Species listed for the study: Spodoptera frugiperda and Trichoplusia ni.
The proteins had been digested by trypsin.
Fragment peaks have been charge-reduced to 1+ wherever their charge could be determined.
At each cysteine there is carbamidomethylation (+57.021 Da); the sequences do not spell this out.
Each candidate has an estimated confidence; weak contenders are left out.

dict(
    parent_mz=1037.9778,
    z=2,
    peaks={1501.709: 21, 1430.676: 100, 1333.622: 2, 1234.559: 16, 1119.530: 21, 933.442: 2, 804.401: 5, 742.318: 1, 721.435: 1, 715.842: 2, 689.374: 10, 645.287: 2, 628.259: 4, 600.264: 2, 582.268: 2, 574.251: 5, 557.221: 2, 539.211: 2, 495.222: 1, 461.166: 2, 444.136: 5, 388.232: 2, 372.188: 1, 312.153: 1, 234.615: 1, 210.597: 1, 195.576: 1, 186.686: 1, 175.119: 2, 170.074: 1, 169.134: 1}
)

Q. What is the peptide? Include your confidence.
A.
* DSSGNLAPVDWEDAMVAAAR: confident, 99%

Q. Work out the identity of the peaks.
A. 175.12: y1 | 372.19: SGNL internal | 388.23: y4 | 444.14: b5-NH3 | 461.17: b5 | 557.22: b6-NH3 | 574.25: b6 | 628.26: b7-NH3 | 645.29: b7 | 689.37: y7 | 715.84: y13^2+ | 804.40: y8 | 933.44: y9 | 1119.53: y10 | 1234.56: y11 | 1333.62: y12 | 1430.68: y13 | 1501.71: y14

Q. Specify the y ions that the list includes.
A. y1, y4, y7, y8, y9, y10, y11, y12, y13 and y14.

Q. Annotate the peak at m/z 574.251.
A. The signal at m/z 574.251 corresponds to b6, namely the first 6 residues (DSSGNL), charge 1+.

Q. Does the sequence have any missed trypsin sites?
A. No missed cleavages.

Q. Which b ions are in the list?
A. b5, b6 and b7.